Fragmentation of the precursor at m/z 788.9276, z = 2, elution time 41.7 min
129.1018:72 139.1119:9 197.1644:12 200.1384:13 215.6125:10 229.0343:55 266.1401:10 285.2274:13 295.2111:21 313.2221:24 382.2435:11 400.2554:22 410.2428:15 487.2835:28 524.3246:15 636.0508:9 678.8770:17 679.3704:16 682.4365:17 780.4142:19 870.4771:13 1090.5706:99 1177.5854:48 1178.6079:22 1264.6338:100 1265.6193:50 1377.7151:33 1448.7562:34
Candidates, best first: {"KAISSPTVSRLTDTT": "probable, 90%"}
Modifications: none | Formula: C66H117N19O25 | Calculated mass: 1575.8468 Da | Precursor error: -3.9 ppm | Intensity explained: 54% | Bond coverage: 6 of 14 | Protein: Tubulin polymerization-promoting protein (TPPP, O94811) | Location: 156-170 | Organism: Homo sapiens | Observed mass: 1575.841 Da
Fragment annotation: 200.1384: b2; 285.2274: a3; 295.2111: b3-18; 313.2221: b3; 382.2435: b4-18; 400.2554: b4; 487.2835: b5; 678.8770: b13^2+; 780.4142: precursor-17^2+; 1090.5706: y10; 1264.6338: y12; 1377.7151: y13; 1448.7562: y14

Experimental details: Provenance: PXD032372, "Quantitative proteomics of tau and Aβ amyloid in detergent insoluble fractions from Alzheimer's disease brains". Organism: Homo sapiens. Conditions of this sample: material: frontal cortex; clinical group: Alzheimer's disease. Digest: Lys-N. Recorded with HCD fragmentation (instrument: Orbitrap Eclipse).